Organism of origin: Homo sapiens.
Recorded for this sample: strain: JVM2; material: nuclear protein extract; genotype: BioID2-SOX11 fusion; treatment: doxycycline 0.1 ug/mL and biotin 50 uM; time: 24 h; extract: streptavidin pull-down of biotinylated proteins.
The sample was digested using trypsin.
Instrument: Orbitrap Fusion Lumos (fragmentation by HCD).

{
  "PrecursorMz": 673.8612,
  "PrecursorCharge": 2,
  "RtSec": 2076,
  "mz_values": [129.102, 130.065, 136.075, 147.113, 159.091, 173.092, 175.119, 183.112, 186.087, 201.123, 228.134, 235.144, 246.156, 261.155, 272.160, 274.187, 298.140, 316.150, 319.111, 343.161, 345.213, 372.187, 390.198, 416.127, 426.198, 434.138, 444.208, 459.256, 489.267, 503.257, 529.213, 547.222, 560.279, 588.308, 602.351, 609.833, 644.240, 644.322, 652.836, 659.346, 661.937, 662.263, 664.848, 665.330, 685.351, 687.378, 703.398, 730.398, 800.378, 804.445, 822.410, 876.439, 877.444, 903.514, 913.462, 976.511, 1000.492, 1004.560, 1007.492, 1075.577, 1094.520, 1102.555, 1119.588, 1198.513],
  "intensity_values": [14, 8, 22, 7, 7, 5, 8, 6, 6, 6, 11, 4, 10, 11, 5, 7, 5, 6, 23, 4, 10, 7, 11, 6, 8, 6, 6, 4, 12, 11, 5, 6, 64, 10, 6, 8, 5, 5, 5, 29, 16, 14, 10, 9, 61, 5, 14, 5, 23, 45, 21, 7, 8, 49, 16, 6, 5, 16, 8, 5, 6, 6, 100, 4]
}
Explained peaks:
  147.113 y1 +K
  261.155 y2 +N
  390.198 y3 +E
  489.267 y4 +V
  602.351 y5 +L
  703.398 y6 +T
  804.445 y7 +T
  903.514 y8 +V
  1004.560 y9 +T
  1119.588 y10 +N(+0.98)
  609.833 y11++ +V
  228.134 b3 +AGV
  343.161 b4 +N(+0.98)
  444.208 b5 +T
  644.322 b7 +VT
  129.102 y1-H2O
  372.187 y3-H2O
  1102.555 y10-NH3
  426.198 b5-H2O
  298.140 int. VN(+0.98)T-H2O
  316.150 int. VN(+0.98)T
Suggested sequence: AGVN(+0.98)TVTTLVENK
Conf.: secure, 99%
Modifications: deamidation on N4
Monoisotopic mass: 1345.7089 Da
Precursor error: -0.8 ppm
Share of listed intensity explained: 41%
Bond coverage: 11 of 12
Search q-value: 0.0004
Source protein: Large ribosomal subunit protein eL8 (RPL7A, P62424)
Location: 138-150
Taxon: Homo sapiens
Measured neutral mass: 1345.708 Da
Stretches of unproven order: A1-G2